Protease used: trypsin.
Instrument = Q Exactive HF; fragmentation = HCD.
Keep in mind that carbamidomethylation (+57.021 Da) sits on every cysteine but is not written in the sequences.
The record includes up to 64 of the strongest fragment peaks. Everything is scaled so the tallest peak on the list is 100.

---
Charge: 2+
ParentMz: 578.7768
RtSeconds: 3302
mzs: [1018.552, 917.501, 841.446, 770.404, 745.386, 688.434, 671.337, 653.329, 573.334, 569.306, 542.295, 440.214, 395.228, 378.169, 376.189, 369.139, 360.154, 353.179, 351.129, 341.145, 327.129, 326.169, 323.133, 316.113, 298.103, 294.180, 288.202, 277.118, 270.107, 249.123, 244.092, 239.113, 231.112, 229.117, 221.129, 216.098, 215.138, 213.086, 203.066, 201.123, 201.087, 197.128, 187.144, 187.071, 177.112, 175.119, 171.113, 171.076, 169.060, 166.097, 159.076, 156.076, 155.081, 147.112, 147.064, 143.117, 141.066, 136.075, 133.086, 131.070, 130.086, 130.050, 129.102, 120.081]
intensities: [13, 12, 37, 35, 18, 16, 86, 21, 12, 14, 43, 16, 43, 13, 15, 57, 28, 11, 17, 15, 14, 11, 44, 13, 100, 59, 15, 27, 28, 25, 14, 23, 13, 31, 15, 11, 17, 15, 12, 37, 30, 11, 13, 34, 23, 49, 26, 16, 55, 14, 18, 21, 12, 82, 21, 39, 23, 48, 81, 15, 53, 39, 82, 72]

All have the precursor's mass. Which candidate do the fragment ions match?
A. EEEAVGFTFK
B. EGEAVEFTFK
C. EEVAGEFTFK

B fits best. Per candidate, the matched b and y ions number 4 for A, 9 for B and 5 for C.

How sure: 0.99
Peak annotations: 147.112 [y1+ +K], 294.180 [y2+ +F], 395.228 [y3+ +T], 542.295 [y4+ +F], 671.337 [y5+ +E], 770.404 [y6+ +V], 841.446 [y7+ +A], 187.071 [b2+ +EG], 316.113 [b3+ +E], 129.102 [y1-H2O+], 130.086 [y1-NH3+], 653.329 [y5-H2O+], 169.060 [b2-H2O+], 298.103 [b3-H2O+], 369.139 [b4-H2O+], 159.076 [a2+], 143.117 [internal AV-CO], 171.113 [internal AV], 201.087 [internal EA], 201.123 [internal VE-CO], 221.129 [internal FT-CO], 229.117 [internal VE], 231.112 [internal FT-H2O], 249.123 [internal FT], 277.118 [internal EF], 376.189 [internal VEF], 120.081 [F immonium]